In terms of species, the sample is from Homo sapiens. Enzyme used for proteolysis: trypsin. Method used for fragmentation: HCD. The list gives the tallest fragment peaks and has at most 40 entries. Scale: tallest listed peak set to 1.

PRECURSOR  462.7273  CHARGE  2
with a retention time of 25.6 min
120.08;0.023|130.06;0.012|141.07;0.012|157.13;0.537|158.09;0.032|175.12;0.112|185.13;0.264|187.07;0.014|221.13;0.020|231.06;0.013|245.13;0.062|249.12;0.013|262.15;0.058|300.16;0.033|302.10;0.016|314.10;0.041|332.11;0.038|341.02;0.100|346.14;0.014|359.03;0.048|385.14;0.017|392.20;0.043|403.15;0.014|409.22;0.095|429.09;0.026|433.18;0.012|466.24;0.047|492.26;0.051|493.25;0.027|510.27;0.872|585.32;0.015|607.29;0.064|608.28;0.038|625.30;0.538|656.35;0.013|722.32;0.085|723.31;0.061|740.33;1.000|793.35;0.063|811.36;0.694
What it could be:
1. IADDTFSR (prob. 0.99)
PTMs: none | Formula: C39H61N11O15 | Calculated monoisotopic mass: 923.4349 Da | Precursor mass error: +5.6 ppm | Intensity explained: 92% | Protein: Leucine-rich repeat transmembrane protein FLRT1 (FLRT1, Q9NZU1) | Position in protein: 239-246 | Protein's organism: Homo sapiens | Order not shown by the fragments: none
Peak assignments: 175.12 = y1, 262.15 = y2, 409.22 = y3, 510.27 = y4, 625.30 = y5, 740.33 = y6, 811.36 = y7, 185.13 = b2, 300.16 = b3, 158.09 = y1-17, 245.13 = y2-17, 392.20 = y3-17, 492.26 = y4-18, 607.29 = y5-18, 722.32 = y6-18, 793.35 = y7-18, 157.13 = a2, 187.07 = int AD, 221.13 = int TF-28, 231.06 = int DD, 249.12 = int TF, 302.10 = int ADD, 314.10 = int DDT-18, 332.11 = int DDT, 403.15 = int ADDT, 120.08 = immonium F